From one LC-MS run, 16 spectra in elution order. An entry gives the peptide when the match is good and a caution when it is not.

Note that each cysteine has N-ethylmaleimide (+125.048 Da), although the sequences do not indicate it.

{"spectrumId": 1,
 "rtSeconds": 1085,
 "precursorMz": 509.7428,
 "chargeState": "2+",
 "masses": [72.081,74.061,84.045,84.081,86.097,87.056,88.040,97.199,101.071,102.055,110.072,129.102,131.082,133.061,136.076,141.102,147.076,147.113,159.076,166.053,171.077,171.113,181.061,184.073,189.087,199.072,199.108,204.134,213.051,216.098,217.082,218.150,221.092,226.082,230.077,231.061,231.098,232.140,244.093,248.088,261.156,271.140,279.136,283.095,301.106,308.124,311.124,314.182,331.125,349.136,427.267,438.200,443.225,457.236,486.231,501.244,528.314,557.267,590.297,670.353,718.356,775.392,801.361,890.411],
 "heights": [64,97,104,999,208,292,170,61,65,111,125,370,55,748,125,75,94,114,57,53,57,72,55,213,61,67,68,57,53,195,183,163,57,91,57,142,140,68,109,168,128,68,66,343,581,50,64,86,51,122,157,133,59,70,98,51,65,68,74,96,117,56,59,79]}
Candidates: {"NEK[GG]AITDN": 0.99}
PTMs: a diglycine remnant of ubiquitin on K3; Molecular formula: C40H67N13O18; Termini: one end was not made by the enzyme
Matched peaks:
133.061: y1
87.056: a1
86.097: imm(L/I)
216.098: a2
88.040: imm(D)
248.088: y2
427.267: internal K[GG]AI
231.061: y2-NH3
349.136: y3
102.055: imm(E)
244.093: b2
84.045: imm(E-H2O)
486.231: b3
74.061: imm(T)
670.353: b5
226.082: b2-H2O
557.267: b4
279.136: b4++
528.314: internal K[GG]AIT
443.225: internal EK[GG]A
230.077: y2-H2O
775.392: y6
331.125: y3-H2O

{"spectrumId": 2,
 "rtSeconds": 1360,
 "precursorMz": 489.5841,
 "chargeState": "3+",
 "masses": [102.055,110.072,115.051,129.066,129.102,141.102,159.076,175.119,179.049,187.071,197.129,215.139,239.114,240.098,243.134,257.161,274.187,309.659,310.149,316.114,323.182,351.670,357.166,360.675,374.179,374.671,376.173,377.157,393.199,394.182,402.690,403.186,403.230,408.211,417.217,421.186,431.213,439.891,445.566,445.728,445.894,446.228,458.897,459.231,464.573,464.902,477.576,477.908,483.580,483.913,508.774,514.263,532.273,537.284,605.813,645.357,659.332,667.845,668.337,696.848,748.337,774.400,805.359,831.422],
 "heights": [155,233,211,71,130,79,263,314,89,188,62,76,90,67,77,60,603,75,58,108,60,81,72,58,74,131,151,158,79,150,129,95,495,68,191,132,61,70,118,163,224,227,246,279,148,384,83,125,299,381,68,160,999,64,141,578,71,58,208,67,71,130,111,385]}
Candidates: {"QQHK[GG]GELEEVR": 0.99}
PTMs: a diglycine remnant of ubiquitin on K4; Molecular formula: C60H99N21O22; Termini: one end was not made by the enzyme
Matched peaks:
532.273: y4
274.187: y2
645.357: y5
403.230: y3
831.422: y7
483.913: parent-NH3+++
175.119: y1
483.580: parent-H2O+++
459.231: b7-H2O++
159.076: internal GE-CO
110.072: imm(H)
187.071: internal GE
514.263: y4-H2O
377.157: b3-NH3
102.055: imm(E)
376.173: b3-H2O
394.182: b3
605.813: y9++
774.400: y6
402.690: b6-H2O++
805.359: b6-NH3
403.186: b6-NH3++
239.114: b2-H2O
243.134: internal EL
215.139: internal EL-CO
309.659: b4-H2O++
240.098: b2-NH3
537.284: y8++
323.182: y5++
257.161: y2-NH3
310.149: b4-NH3++

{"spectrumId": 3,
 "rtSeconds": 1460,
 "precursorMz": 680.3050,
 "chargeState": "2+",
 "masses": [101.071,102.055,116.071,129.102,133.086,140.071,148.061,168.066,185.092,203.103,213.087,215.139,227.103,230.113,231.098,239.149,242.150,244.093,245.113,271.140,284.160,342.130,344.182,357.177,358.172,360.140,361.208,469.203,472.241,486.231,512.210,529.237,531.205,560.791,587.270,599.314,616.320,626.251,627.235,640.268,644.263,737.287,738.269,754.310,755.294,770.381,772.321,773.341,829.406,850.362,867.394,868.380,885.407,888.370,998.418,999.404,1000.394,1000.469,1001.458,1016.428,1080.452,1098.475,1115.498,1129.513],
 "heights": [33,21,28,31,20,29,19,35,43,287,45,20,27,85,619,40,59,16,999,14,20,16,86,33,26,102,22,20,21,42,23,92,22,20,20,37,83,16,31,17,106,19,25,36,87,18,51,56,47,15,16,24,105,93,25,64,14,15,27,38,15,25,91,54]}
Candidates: {"TEIQDK[GG]GNDPE": 0.99}
PTMs: a diglycine remnant of ubiquitin on K6; Molecular formula: C54H86N16O25; Termini: one end was not made by the enzyme
Matched peaks:
245.113: y2
231.098: b2
203.103: a2
360.140: y3
888.370: y7
529.237: internal DK[GG]GN
1115.498: b9
344.182: b3
999.404: y8-NH3
242.150: internal IQ
773.341: y6
1129.513: y9
829.406: b6
213.087: b2-H2O
486.231: internal QDK[GG]
1016.428: y8
599.314: internal IQDK[GG]
101.071: imm(Q)
357.177: internal IQD
227.103: y2-H2O
358.172: internal DK[GG]
998.418: y8-H2O
1098.475: b9-NH3
531.205: y5
102.055: imm(E)
472.241: b4
587.270: b5
148.061: y1
342.130: y3-H2O
244.093: internal QD
1000.469: b8

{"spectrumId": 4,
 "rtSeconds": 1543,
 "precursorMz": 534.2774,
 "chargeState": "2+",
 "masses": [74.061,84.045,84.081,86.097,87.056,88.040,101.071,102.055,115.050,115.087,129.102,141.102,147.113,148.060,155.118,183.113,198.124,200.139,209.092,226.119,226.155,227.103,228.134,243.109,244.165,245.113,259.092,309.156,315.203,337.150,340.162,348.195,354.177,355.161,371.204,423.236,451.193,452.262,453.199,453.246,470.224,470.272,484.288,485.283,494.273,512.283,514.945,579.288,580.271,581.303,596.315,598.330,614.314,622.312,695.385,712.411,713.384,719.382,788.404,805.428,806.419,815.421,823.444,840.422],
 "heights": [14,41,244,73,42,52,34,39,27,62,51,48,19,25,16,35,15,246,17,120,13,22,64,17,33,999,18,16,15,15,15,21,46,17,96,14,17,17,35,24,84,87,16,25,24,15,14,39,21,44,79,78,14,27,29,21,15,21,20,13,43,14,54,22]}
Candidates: {"NLK[GG]QPQPE": 0.99}
PTMs: a diglycine remnant of ubiquitin on K3; Molecular formula: C45H74N14O16; Termini: one end was not made by the enzyme
Matched peaks:
245.113: y2
200.139: a2
226.119: internal QP
371.204: internal K[GG]Q
470.272: b3
470.224: y4
596.315: internal K[GG]QPQ
598.330: b4
86.097: imm(L/I)
228.134: b2
823.444: b6
354.177: internal QPQ
581.303: b4-NH3
806.419: b6-NH3
87.056: a1
84.045: imm(E-H2O)
102.055: imm(E)
453.199: y4-NH3
101.071: imm(Q)
695.385: b5
148.060: y1
453.246: b3-NH3
840.422: y6
227.103: y2-H2O
580.271: y5-H2O
348.195: b5++
355.161: y3-H2O
452.262: b3-H2O
484.288: internal LK[GG]Q
198.124: internal QP-CO
805.428: b6-H2O

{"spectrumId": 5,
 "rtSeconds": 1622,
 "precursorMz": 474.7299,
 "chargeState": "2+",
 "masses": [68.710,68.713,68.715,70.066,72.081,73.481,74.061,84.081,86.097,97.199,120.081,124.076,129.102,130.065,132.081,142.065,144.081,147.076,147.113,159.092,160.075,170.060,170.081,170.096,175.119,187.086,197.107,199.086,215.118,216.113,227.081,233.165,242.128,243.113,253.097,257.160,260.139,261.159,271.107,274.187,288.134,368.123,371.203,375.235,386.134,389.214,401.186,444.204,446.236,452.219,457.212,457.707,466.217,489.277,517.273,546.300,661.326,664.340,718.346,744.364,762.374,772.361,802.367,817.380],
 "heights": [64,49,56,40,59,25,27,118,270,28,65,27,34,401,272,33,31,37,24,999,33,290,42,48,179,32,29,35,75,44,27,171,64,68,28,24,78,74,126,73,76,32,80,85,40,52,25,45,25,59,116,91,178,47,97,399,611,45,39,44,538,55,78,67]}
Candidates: {"WTDGNTVR": 0.99}
PTMs: none; Molecular formula: C40H61N13O14; Termini: one end was not made by the enzyme
Matched peaks:
159.092: imm(W)
661.326: y6
762.374: y7
546.300: y5
175.119: y1
466.217: parent-NH3++
375.235: y3
260.139: a2
288.134: b2
274.187: y2
72.081: imm(V)
489.277: y4
744.364: y7-H2O
74.061: imm(T)
257.160: y2-NH3

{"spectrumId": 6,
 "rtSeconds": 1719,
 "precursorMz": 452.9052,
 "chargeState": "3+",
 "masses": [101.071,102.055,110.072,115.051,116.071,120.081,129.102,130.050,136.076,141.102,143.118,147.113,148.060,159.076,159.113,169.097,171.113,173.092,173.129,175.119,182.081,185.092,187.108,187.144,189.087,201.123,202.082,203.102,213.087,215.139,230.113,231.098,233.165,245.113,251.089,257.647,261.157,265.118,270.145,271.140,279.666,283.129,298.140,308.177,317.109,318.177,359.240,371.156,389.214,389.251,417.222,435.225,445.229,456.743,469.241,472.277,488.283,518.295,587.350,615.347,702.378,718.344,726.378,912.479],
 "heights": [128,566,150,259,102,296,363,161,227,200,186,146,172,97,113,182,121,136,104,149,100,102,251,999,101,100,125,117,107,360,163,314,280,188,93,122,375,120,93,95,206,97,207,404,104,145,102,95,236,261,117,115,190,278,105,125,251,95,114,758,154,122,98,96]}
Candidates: {"TIETPAEPEK[GG]K": 0.95}
PTMs: a diglycine remnant of ubiquitin on K10; Molecular formula: C58H97N15O22; Termini: one end was not made by the enzyme
Matched peaks:
187.144: a2
615.347: y4
102.055: imm(E)
308.177: y4++
129.102: y1-H2O
215.139: b2
456.743: y7++
389.251: y2
298.140: internal PAE
445.229: b4
147.113: y1
469.241: internal PEK[GG]
726.378: y5-H2O
912.479: y7
518.295: y3
270.145: internal TPA

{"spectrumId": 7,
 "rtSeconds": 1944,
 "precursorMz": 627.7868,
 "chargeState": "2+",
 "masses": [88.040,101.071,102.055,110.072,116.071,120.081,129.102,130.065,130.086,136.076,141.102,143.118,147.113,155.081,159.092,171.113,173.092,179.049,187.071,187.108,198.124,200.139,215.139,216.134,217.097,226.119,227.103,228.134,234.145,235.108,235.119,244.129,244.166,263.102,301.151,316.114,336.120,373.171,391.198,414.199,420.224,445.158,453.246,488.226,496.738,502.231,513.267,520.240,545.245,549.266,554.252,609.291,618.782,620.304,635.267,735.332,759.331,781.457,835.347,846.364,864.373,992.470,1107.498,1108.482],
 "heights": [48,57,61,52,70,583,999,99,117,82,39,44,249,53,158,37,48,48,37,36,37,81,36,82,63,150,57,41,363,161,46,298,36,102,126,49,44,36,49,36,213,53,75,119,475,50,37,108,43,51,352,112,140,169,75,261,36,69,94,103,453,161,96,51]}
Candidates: {"FDKEDAEWSK": 0.99}
PTMs: none; Molecular formula: C56H79N13O20; Termini: one end was not made by the enzyme
Matched peaks:
129.102: y1-H2O
120.081: imm(F)
496.738: y8++
864.373: y7
234.145: y2
554.252: y9++
244.129: internal DK
735.332: y6
147.113: y1
420.224: y3
620.304: y5
235.108: a2
992.470: y8
159.092: imm(W)
618.782: parent-H2O++
488.226: y8-NH3++
130.086: y1-NH3
520.240: b4
846.364: y7-H2O
263.102: b2
1107.498: y9
835.347: b7
216.134: y2-H2O
635.267: b5
102.055: imm(E)
445.158: internal EDAE
549.266: y4
502.231: b4-H2O
316.114: internal EDA
391.198: b3
88.040: imm(D)
545.245: y9-H2O++
187.071: internal DA
373.171: internal DKE

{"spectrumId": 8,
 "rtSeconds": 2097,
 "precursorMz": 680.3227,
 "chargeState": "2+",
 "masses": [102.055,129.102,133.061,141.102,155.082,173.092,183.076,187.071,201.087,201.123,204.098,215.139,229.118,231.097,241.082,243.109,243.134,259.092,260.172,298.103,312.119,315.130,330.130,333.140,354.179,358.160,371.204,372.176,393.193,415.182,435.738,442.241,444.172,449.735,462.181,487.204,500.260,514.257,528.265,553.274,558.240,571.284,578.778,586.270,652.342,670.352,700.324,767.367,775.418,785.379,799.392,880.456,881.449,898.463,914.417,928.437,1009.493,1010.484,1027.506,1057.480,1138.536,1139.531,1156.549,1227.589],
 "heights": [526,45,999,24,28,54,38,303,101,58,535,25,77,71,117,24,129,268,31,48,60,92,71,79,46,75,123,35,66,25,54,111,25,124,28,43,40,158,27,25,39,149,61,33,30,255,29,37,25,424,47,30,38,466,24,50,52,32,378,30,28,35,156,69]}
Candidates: {"K[GG]QAEVDLEEAN": 0.99}
PTMs: a diglycine remnant of ubiquitin on K1; Molecular formula: C55H90N16O24; Termini: one end was not made by the enzyme
Matched peaks:
133.061: y1
204.098: y2
102.055: imm(E)
898.463: b7
785.379: b6
1027.506: b8
187.071: y2-NH3
259.092: internal EE
670.352: b5
514.257: b8++
1156.549: b9
571.284: b4
243.134: internal LE
449.735: b7++
371.204: b2
241.082: internal EE-H2O
442.241: b3
201.087: internal AE
315.130: y3-H2O
333.140: y3
229.118: internal EV
358.160: internal DLE
231.097: internal EE-CO
330.130: internal EEA
1227.589: b10
393.193: b6++
578.778: b9++
312.119: internal EEA-H2O
201.123: internal EV-CO
173.092: internal AE-CO
1009.493: b8-H2O
354.179: b2-NH3
487.204: internal DLEE
558.240: y5-NH3
183.076: internal AE-H2O
767.367: b6-H2O
372.176: internal LEE
1139.531: b9-NH3
1010.484: b8-NH3
652.342: b5-H2O
880.456: b7-H2O
1138.536: b9-H2O
462.181: y4
444.172: y4-H2O
415.182: internal AEVD
553.274: b4-H2O
215.139: internal LE-CO

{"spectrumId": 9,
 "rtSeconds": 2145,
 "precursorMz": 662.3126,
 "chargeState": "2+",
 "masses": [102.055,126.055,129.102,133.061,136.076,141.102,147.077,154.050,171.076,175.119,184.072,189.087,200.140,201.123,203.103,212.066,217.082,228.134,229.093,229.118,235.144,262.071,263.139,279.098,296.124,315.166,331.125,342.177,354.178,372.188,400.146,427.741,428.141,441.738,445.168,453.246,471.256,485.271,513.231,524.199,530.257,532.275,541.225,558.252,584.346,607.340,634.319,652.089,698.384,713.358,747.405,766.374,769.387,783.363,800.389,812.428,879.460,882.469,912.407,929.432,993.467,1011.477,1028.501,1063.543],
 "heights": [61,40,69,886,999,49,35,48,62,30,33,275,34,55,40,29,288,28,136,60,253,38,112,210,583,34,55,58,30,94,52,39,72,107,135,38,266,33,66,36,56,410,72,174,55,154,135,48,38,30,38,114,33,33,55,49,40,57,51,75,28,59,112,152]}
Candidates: {"SENNLK[GG]EVYN": 0.99}
PTMs: a diglycine remnant of ubiquitin on K6; Molecular formula: C55H86N16O22; Termini: one end was not made by the enzyme
Matched peaks:
136.076: imm(Y)
133.061: y1
296.124: y2
217.082: b2
189.087: a2
471.256: internal K[GG]EV
235.144: internal VY-CO
279.098: y2-NH3
558.252: b5
229.093: internal NN
445.168: b4
634.319: internal K[GG]EVY
766.374: y5
263.139: internal VY
1028.501: b8
372.188: internal K[GG]E
929.432: b7
428.141: b4-NH3
541.225: b5-NH3
102.055: imm(E)
229.118: internal EV
1011.477: b8-NH3
342.177: internal NNL
530.257: a5
800.389: b6
331.125: b3
201.123: internal EV-CO
912.407: b7-NH3
879.460: y6
453.246: internal K[GG]EV-H2O
200.140: internal NL-CO
783.363: b6-NH3
485.271: internal LK[GG]E
354.178: internal K[GG]E-H2O
228.134: internal NL

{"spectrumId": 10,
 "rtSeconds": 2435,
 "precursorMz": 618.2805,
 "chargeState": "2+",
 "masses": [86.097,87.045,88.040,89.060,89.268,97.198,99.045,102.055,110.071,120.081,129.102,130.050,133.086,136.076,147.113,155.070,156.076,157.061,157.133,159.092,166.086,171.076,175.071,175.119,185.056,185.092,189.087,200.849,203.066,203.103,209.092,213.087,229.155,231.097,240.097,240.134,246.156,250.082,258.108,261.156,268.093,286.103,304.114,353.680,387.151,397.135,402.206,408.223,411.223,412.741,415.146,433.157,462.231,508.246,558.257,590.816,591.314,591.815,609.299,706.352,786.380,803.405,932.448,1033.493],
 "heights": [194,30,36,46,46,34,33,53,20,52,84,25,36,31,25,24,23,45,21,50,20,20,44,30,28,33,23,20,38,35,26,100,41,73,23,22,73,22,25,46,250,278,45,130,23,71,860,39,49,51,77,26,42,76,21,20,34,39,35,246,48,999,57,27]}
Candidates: {"DSTEPPFSEAR": 0.99}
PTMs: none; Molecular formula: C52H78N14O21; Termini: one end was not made by the enzyme
Matched peaks:
803.405: y7
402.206: y7++
286.103: b3-H2O
706.352: y6
353.680: y6++
213.087: internal TE-H2O
415.146: b4-H2O
508.246: y9-H2O++
231.097: internal TE
246.156: y2
932.448: y8
102.055: imm(E)
120.081: imm(F)
786.380: y7-NH3
304.114: b3
175.071: a2
462.231: y4
203.066: b2
88.040: a1
203.103: internal TE-CO
609.299: y5
175.119: y1
185.056: b2-H2O
1033.493: y9
433.157: b4
189.087: internal ST
558.257: internal PPFSE
171.076: internal ST-H2O

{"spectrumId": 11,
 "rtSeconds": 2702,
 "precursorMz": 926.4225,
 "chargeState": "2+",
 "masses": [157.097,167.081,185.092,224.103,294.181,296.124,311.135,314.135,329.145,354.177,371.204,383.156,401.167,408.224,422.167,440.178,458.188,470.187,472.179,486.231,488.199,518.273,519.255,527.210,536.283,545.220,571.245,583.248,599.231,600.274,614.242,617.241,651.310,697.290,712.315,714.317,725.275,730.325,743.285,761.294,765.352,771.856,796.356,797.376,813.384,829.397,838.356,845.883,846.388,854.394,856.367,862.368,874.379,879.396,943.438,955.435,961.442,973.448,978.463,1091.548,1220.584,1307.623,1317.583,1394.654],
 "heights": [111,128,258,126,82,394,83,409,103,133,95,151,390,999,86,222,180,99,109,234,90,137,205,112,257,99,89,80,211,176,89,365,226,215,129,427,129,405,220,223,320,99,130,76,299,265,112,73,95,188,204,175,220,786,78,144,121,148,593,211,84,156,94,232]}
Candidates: {"GSPSESSEIVNNDQK[GG]F": 0.99}
PTMs: a diglycine remnant of ubiquitin on K15; Molecular formula: C76H118N22O32; Termini: one end was not made by the enzyme
Matched peaks:
408.224: y2
879.396: y6
978.463: y7
314.135: internal PSE
296.124: internal PSE-H2O
401.167: internal SPSE
617.241: internal PSESSE
765.352: y5
185.092: internal SP
536.283: y3
486.231: internal DQK[GG]
1394.654: y11
651.310: y4
761.294: b8
440.178: b5-H2O
874.379: b9
743.285: b8-H2O
1091.548: y8
519.255: y3-NH3
856.367: b9-H2O
854.394: y14++
458.188: b5
600.274: internal NDQK[GG]
862.368: y6-NH3
1307.623: y10
973.448: b10
955.435: b10-H2O
518.273: y3-H2O
167.081: internal SP-H2O
224.103: b3-H2O
961.442: y7-NH3
527.210: b6-H2O
157.097: internal SP-CO
472.179: internal NNDQ
329.145: b4
545.220: b6
846.388: a9
371.204: internal QK[GG]
488.199: internal PSESS
614.242: b7-H2O
1220.584: y9
311.135: b4-H2O
845.883: y14-NH3++

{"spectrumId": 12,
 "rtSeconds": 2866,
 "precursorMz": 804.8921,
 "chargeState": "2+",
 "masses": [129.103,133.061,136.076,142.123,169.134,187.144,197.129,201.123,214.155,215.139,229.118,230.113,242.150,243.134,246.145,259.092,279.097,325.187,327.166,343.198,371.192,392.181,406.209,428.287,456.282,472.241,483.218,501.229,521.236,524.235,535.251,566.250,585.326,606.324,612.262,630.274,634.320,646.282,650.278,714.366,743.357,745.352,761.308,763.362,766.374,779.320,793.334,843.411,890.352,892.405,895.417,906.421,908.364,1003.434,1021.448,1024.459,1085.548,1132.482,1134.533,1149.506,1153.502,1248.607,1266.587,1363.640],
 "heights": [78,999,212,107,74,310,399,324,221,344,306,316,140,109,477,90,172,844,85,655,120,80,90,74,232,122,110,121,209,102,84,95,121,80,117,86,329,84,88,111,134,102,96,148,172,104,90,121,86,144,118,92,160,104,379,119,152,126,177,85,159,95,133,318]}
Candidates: {"LTQLEEEK[GG]YDIN": 0.99}
PTMs: a diglycine remnant of ubiquitin on K8; Molecular formula: C69H109N17O27; Termini: one end was not made by the enzyme
Matched peaks:
133.061: y1
325.187: b3-H2O
343.198: b3
246.145: y2
197.129: b2-H2O
215.139: b2
634.320: internal K[GG]YDI
1363.640: b10
230.113: internal TQ
187.144: a2
229.118: y2-NH3
456.282: b4
214.155: internal QL-CO
136.076: imm(Y)
521.236: internal K[GG]YD
279.097: internal YD
766.374: y5
1153.502: y8
1085.548: b8
242.150: internal QL
1266.587: y9
472.241: internal TQLE
585.326: b5
501.229: internal EEK[GG]
843.411: b7
371.192: internal QLE
1024.459: y7
895.417: y6
714.366: b6
483.218: internal EEK[GG]-H2O
243.134: internal LE
524.235: y4
1248.607: b9
259.092: internal EE
406.209: internal K[GG]Y
650.278: internal EK[GG]YD
630.274: internal EEEK[GG]
535.251: internal EK[GG]Y
392.181: internal YDI
428.287: a4

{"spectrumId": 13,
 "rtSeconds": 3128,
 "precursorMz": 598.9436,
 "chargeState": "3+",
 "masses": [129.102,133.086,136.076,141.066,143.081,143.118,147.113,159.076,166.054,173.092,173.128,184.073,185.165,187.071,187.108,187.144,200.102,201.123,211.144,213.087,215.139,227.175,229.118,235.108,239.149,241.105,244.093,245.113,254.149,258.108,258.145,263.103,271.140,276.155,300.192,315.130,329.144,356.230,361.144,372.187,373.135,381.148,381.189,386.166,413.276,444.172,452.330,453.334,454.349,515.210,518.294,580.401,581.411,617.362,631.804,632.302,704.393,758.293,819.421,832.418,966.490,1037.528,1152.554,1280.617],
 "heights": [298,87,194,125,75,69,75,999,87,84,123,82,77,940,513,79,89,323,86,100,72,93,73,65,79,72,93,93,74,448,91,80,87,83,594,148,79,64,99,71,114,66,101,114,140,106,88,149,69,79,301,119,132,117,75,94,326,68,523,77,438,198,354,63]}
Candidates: {"DAADAAQDAFDSVK[GG]EK": 0.99}
PTMs: a diglycine remnant of ubiquitin on K14; Molecular formula: C74H115N21O31; Termini: one end was not made by the enzyme
Matched peaks:
159.076: a2
187.071: b2
819.421: y6
187.108: internal SV
258.108: b3
966.490: y7
1152.554: y9
704.393: y5
518.294: y3
129.102: y1-H2O
1037.528: y8
315.130: internal AQD
617.362: y4
386.166: internal DAAQ
373.135: b4
444.172: b5
632.302: y10-NH3++
244.093: internal QD
258.145: y2-H2O
200.102: internal AQ
271.140: internal AAQ
276.155: y2
263.103: internal FD
329.144: internal AADA
515.210: b6
631.804: y10-H2O++
147.113: y1
143.081: internal AA
372.187: internal K[GG]E
758.293: b8
235.108: internal FD-CO
1280.617: y10

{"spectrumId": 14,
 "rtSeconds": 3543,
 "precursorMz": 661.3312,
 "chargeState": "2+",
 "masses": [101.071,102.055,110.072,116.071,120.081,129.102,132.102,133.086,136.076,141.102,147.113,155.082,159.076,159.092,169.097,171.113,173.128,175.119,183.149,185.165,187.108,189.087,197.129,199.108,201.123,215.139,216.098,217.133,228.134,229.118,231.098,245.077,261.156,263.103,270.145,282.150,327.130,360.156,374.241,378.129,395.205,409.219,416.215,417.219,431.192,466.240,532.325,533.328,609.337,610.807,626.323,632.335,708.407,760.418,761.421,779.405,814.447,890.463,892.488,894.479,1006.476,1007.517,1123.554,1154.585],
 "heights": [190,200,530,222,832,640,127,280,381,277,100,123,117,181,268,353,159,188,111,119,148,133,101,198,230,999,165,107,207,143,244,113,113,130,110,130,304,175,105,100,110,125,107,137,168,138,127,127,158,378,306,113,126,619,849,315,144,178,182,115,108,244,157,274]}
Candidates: {"TPGGDWVTVGHPV": 0.99}
PTMs: none; Molecular formula: C60H88N16O18; Termini: one end was not made by the enzyme
Matched peaks:
215.139: y2
110.072: imm(H)
610.807: y12++
171.113: a2
327.130: internal PGGD
228.134: a3
199.108: b2
159.092: imm(W)
609.337: y6
1123.554: y11
708.407: y7
409.219: y4
894.479: y8
395.205: internal TVGH
197.129: y2-H2O

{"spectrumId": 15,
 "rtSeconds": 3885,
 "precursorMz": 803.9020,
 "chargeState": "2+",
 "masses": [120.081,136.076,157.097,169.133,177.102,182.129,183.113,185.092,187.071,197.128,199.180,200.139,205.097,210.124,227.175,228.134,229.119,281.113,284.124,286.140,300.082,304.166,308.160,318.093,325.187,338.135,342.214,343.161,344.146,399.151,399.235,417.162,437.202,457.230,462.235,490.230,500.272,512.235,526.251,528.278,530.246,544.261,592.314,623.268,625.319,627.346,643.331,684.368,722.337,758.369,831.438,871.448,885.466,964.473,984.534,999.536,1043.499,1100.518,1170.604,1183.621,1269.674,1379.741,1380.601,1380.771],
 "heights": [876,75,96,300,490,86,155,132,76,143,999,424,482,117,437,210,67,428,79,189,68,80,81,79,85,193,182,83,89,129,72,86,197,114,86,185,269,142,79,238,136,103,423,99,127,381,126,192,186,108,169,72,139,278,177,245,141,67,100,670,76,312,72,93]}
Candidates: {"ILDDSVK[GG]VGEVGFD": 0.99}
PTMs: a diglycine remnant of ubiquitin on K7; Molecular formula: C70H111N17O26; Termini: one end was not made by the enzyme
Matched peaks:
199.180: a2
120.081: imm(F)
227.175: b2
281.113: y2
964.473: y8
528.278: internal K[GG]VGE
437.202: y4
338.135: y3
286.140: internal VGE
722.337: y7
984.534: b8
885.466: b7
625.319: b6-H2O
643.331: b6
457.230: b4
544.261: b5
1170.604: b10
623.268: y6
344.146: internal LDD
417.162: internal DDSV
343.161: internal GEVG
304.166: internal VGF
318.093: internal DDS
526.251: b5-H2O
1269.674: b11
399.235: internal K[GG]VG
300.082: internal DDS-H2O

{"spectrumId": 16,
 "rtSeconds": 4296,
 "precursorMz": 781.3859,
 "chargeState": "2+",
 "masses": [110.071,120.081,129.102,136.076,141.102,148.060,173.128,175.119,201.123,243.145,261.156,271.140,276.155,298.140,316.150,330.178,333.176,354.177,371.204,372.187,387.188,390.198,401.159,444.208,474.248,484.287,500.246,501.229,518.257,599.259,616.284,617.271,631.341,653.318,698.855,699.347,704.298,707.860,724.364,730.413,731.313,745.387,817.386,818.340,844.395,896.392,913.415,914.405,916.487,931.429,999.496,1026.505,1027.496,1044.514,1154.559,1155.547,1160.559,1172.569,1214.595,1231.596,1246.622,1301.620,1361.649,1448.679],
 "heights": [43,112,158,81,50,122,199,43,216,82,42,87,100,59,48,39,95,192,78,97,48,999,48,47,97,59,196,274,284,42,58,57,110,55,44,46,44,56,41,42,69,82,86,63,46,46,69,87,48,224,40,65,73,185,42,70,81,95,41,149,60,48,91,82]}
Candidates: {"SK[GG]ADEWLDDVLR isolated at M+1": 0.70, "anything else": 0.30}
Matched peaks:
1231.596: y10
1160.559: y9
484.287: y4-H2O
916.487: y7
175.119: y1
730.413: y6
330.178: b2

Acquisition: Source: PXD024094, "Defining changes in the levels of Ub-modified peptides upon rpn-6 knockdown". The specimen is from Caenorhabditis elegans. The sample: material: whole worms; genotype: wild type; time: day 5 of adulthood; extract: diGly (K-ε-GG) peptide enrichment; treatment: rpn-6 RNAi. Digestion enzyme: trypsin. Acquired on Q Exactive HF with HCD.